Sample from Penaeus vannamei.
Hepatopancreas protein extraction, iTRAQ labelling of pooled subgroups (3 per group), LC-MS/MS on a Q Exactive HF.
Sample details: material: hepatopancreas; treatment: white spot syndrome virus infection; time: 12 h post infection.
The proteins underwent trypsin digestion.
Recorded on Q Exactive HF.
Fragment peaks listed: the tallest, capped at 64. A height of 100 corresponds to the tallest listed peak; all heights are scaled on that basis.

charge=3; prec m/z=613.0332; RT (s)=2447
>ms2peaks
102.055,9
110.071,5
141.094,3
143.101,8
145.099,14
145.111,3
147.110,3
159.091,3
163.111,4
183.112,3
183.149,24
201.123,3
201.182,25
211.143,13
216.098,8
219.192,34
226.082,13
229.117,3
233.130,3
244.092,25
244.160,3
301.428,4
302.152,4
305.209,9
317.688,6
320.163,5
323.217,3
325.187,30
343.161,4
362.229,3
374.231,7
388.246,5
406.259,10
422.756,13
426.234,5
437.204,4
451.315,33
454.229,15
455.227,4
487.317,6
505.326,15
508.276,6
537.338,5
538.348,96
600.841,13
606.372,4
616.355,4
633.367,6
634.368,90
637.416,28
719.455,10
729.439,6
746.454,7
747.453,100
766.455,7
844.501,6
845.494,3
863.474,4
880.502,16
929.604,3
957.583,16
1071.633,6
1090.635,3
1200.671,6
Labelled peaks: 451.315 y1 +K[iTRAQ8plex]; 538.348 y2 +S; 637.416 y3 +V; 766.455 y4 +E; 880.502 y5 +N; 1090.635 y7 +PI; 406.259 b1 +[iTRAQ8plex]-T; 505.326 b2 +V; 634.368 b3 +E; 747.453 b4 +L; 844.501 b5 +P; 957.583 b6 +I; 1071.633 b7 +N; 1200.671 b8 +E; 863.474 y5-NH3; 487.317 b2-H2O; 616.355 b3-H2O; 729.439 b4-H2O; 606.372 a3; 719.455 a4; 183.149 internal-LP-CO; 201.123 internal-VE-CO; 211.143 internal-LP; 216.098 internal-NE-CO; 226.082 internal-NE-H2O; 229.117 internal-VE; 244.092 internal-NE; 325.187 internal-PIN; 343.161 internal-NEV; 454.229 internal-PINE; 102.055 imm. E; 305.209 intact tag
Sequences that fit:
1. [iTRAQ8plex]-TVELPINEVSK[iTRAQ8plex] | 99%
Modified residues: an iTRAQ 8-plex tag on the N-terminus and an iTRAQ 8-plex tag on K11
Chemical formula: C68[13C]14H141N19[15N]2O25
Calculated mass: 1836.0818 Da
Matched intensity: 74%
From protein: Heat shock protein (C7M84_002199, A0A3R7MCL9)
Location: 264-274
Taxon: Penaeus vannamei
Neutral mass: 1836.078 Da
Stretches of unproven order: none